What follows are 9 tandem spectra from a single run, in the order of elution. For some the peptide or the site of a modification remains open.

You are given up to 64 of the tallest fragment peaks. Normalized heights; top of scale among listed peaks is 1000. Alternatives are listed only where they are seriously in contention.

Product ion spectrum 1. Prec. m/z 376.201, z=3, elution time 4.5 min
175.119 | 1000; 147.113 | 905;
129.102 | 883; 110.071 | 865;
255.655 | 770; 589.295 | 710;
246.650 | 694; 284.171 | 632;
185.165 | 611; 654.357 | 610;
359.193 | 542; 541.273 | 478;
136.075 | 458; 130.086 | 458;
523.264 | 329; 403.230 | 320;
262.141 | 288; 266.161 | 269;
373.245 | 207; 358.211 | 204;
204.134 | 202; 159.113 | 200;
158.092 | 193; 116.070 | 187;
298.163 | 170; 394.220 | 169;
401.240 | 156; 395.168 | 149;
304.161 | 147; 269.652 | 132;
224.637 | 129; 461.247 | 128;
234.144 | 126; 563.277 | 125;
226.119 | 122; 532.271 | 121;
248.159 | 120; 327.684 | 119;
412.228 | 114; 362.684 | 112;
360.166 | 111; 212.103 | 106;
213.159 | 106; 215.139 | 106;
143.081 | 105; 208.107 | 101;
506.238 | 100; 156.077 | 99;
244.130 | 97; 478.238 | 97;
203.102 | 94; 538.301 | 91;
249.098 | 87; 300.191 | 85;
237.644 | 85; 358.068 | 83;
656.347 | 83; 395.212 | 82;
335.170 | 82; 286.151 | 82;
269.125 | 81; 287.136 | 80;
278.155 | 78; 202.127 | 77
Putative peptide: EK[+42.0470]THGEVER - probable
Modifications: trimethylation on K2
Chemical formula: C47H79N15O17
Protein match: Transitional endoplasmic reticulum ATPase (VCP, P55072)
Species: Homo sapiens
Ions assigned: H immonium at 110.071, y1-17 at 158.092, y1 at 175.119, b4^2 at 269.652, y2-18 at 286.151, y2-17 at 287.136, b5^2 at 298.163, b2 at 300.191, y2 at 304.161, b6^2 at 362.684, a3 at 373.245, b3 at 401.240, y3 at 403.230, y4 at 532.271, b4 at 538.301, y5 at 589.295

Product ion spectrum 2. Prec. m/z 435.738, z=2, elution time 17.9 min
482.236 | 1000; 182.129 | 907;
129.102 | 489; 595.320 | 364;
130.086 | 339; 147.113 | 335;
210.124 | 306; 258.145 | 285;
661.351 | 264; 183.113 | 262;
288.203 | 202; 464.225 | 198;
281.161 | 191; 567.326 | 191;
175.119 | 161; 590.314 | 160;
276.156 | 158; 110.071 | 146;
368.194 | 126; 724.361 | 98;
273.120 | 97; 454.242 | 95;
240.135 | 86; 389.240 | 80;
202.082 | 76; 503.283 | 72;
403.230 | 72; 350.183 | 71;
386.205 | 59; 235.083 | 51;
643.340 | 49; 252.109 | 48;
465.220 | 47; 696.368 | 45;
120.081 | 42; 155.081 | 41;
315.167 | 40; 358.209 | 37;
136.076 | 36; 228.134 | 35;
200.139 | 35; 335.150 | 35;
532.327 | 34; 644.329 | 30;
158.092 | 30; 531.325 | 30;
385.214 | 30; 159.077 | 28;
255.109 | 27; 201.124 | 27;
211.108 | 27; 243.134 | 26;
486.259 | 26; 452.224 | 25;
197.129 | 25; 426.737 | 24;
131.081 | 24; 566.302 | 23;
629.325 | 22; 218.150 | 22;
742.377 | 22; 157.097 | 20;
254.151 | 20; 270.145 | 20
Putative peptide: none found

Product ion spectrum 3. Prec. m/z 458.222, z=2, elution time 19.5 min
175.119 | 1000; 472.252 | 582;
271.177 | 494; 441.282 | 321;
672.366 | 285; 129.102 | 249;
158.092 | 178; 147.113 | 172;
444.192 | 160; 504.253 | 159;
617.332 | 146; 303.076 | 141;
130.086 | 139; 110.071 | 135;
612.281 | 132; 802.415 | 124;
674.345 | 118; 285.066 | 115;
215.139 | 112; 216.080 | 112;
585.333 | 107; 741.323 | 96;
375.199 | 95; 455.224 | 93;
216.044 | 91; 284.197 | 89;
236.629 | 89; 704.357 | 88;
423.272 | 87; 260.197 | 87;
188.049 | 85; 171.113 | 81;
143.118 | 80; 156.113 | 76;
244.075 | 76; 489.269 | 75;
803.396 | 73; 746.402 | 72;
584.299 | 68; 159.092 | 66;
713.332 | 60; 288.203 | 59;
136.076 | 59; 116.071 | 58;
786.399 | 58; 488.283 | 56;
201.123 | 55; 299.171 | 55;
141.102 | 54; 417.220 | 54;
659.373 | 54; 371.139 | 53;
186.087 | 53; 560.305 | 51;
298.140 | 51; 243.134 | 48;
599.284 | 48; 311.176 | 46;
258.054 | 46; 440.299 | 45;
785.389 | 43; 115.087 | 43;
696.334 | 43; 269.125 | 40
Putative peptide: no peptide assigned

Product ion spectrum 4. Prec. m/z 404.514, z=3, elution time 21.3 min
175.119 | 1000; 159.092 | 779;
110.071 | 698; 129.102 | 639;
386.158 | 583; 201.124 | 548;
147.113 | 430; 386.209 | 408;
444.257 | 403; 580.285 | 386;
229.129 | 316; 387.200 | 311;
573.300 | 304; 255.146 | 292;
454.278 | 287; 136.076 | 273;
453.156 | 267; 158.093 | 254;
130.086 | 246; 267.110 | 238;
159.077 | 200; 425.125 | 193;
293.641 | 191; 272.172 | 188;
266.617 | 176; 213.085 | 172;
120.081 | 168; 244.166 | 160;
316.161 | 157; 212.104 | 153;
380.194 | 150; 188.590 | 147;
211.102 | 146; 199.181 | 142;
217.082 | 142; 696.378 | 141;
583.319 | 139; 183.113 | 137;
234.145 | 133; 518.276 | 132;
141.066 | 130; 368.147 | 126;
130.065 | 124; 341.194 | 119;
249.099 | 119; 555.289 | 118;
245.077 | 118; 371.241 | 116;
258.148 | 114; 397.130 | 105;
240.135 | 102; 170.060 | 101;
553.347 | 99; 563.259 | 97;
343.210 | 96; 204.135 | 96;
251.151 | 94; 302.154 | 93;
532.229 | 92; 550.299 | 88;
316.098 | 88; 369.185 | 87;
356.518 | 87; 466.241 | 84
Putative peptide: M[+15.9949]AD[-18.0106]HWETAPR - probable
Modifications: oxidation on M1 and dehydration on D3
Chemical formula: C52H74N16O16S
Protein match: YLP motif-containing protein 1 (YLPM1, P49750)
Species: Homo sapiens
Ions assigned: H immonium at 110.071, y1-17 at 158.093, W immonium at 159.092, y1 at 175.119, y2-17 at 255.146, y2 at 272.172, b3 at 316.098, y3 at 343.210, y6^2 at 380.194, y4 at 444.257, b4 at 453.156, y5-18 at 555.289, y5 at 573.300

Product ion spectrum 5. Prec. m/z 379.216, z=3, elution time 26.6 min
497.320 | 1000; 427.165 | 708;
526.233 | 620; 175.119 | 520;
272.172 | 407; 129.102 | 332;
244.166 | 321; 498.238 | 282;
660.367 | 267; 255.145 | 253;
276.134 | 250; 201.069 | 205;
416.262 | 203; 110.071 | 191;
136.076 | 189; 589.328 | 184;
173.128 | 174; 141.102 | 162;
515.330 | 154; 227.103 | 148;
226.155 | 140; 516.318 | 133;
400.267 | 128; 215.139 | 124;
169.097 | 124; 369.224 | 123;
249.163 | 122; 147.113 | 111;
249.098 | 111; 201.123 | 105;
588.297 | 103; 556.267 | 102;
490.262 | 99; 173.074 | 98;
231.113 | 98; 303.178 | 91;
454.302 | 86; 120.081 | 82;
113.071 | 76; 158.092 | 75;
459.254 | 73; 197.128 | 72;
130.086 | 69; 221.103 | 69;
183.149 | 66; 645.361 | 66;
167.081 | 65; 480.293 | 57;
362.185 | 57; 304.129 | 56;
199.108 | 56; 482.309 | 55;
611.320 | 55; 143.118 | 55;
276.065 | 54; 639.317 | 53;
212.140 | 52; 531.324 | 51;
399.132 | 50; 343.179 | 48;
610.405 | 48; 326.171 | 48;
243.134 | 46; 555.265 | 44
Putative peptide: M[+15.9949]APE[-18.0106]VLPKPR - favoured
Ions assigned: internal-AP-28 at 141.102, y1-17 at 158.092, internal-AP at 169.097, y1 at 175.119, b2-18 at 201.069, internal-PK at 226.155, y4^2 at 249.163, y2-17 at 255.145, y2 at 272.172, y3 at 400.267, b4 at 427.165, y4-17 at 480.293, y4 at 497.320, a5 at 498.238, b5 at 526.233, y5 at 610.405, a6 at 611.320, b6 at 639.317

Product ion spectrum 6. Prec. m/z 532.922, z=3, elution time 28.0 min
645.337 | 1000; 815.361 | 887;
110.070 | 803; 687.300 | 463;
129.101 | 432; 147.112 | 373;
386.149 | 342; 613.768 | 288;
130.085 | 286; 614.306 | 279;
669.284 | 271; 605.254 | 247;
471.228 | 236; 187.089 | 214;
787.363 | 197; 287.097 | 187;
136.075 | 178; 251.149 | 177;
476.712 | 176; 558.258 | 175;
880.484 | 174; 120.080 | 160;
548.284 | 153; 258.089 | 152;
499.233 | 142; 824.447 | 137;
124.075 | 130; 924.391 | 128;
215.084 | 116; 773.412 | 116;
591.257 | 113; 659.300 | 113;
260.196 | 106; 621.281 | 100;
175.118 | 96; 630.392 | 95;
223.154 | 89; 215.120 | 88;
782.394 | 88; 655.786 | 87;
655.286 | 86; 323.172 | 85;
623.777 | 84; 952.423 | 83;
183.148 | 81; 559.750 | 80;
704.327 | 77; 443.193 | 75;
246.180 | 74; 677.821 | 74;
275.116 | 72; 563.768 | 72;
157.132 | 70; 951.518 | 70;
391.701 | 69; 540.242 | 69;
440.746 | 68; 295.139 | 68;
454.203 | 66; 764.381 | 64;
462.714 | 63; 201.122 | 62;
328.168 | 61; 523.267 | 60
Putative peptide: no peptide assigned

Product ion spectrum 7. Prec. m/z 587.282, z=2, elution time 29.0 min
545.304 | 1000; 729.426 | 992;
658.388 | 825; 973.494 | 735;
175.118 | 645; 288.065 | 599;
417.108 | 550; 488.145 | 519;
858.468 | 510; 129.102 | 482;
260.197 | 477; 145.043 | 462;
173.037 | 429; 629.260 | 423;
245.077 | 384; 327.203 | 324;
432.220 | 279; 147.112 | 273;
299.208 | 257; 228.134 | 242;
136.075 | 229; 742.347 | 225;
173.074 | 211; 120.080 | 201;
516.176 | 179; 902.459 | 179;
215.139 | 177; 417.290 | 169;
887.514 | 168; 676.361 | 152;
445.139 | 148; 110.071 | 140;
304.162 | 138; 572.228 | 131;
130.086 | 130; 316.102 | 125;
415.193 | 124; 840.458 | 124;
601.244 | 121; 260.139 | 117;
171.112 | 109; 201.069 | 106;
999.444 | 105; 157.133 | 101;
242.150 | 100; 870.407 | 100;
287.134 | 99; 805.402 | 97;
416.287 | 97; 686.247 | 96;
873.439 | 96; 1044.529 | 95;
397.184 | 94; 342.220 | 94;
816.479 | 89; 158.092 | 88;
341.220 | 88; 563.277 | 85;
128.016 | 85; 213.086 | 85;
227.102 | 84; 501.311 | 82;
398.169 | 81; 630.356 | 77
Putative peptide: no confident match

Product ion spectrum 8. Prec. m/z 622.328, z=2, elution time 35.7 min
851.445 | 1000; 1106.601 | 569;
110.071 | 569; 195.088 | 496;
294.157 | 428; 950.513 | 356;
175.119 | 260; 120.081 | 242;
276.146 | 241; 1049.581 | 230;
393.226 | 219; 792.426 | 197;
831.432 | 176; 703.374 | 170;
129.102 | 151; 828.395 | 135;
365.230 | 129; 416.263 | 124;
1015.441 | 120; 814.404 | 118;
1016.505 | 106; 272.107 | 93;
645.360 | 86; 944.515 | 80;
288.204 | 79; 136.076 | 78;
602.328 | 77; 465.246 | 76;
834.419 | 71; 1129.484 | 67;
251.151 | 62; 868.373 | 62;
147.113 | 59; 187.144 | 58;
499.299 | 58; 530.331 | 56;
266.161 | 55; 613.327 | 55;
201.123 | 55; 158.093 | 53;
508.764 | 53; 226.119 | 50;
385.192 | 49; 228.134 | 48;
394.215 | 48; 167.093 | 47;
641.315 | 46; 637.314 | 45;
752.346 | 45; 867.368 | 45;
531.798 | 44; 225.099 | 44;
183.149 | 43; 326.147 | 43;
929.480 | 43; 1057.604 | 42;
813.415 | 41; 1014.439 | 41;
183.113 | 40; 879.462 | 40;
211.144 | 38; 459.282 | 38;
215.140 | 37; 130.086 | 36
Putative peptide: no reliable match

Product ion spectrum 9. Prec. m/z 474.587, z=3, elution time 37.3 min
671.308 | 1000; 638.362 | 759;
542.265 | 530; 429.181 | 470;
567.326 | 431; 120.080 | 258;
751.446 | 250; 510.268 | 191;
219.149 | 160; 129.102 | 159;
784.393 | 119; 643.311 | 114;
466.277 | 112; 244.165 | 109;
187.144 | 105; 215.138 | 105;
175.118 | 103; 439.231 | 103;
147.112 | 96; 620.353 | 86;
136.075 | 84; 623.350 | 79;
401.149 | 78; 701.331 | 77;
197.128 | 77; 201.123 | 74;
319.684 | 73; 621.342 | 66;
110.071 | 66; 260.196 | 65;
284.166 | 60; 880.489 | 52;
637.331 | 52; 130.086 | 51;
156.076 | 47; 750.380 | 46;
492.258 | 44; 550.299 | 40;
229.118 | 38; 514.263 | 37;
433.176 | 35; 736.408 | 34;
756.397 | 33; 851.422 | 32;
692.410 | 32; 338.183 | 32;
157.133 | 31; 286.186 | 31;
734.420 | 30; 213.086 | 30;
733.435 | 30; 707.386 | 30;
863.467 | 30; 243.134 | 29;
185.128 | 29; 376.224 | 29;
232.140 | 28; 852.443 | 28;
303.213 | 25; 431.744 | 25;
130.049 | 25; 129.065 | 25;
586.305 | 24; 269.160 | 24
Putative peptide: M[+15.9949]ALD[-18.0106]IEIATYRK - probable
Modifications: oxidation on M1 and dehydration on D4
Chemical formula: C63H104N16O19S
Ions assigned: y1-18 at 129.102, y1-17 at 130.086, Y immonium at 136.075, y1 at 147.112, internal-AL-28 at 157.133, internal-AL at 185.128, internal-IE-28 at 215.138, internal-IE at 243.134, y4^2 at 284.166, y2-17 at 286.186, y2 at 303.213, y5^2 at 319.684, y6^2 at 376.224, b4 at 429.181, y7-18^2 at 431.744, y3 at 466.277, internal-ATYR at 492.258, b5 at 542.265, y4-17 at 550.299, y4 at 567.326, y5-18 at 620.353, y5-17 at 621.342, y5 at 638.362, a6 at 643.311, b6 at 671.308, y6-18 at 733.435, y6-17 at 734.420, y6 at 751.446, a7 at 756.397, b7 at 784.393, y7-17 at 863.467, y7 at 880.489

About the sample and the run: The specimen is from Homo sapiens. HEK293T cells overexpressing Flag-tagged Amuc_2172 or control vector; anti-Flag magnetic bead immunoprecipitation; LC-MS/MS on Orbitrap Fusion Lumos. Sample details: strain: HEK293T; material: cells; genotype: control vector; treatment: control (empty vector); extract: anti-Flag immunoprecipitation. The protease here was trypsin. Mass spectrometer: Orbitrap Fusion Lumos. Fragmentation method: HCD.